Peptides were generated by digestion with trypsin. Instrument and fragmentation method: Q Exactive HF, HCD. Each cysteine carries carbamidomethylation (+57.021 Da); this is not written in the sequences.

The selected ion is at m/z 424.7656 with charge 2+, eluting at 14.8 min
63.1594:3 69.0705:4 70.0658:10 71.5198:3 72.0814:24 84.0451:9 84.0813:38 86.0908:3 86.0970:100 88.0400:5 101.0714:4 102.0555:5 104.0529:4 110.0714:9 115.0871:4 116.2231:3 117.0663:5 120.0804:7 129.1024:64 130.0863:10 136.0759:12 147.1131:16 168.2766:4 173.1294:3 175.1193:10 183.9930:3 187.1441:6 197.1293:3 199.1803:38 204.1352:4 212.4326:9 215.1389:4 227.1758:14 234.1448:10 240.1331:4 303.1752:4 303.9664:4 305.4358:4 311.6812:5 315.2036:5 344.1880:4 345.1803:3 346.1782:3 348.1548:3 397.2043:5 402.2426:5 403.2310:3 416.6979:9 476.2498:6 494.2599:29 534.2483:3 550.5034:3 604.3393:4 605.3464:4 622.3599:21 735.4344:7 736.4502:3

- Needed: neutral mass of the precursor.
  The value is 847.517 Da, the product of (m/z − 1.00728) and 2.

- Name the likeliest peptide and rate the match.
  IIKPYSK [0.99]

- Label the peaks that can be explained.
  70.0658 → immonium P
84.0813 → immonium K-NH3
86.0970 → immonium L/I
129.1024 → y1-H2O
130.0863 → y1-NH3
136.0759 → immonium Y
147.1131 → y1
199.1803 → a2
227.1758 → b2
234.1448 → y2
311.6812 → y5^2+
348.1548 → internal-PYS
397.2043 → y3
476.2498 → y4-H2O
494.2599 → y4
604.3393 → y5-H2O
622.3599 → y5
735.4344 → y6

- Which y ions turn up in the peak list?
  y1, y2, y3, y4, y5 and y6.

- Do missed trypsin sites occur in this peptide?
  There are none.

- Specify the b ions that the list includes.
  b2.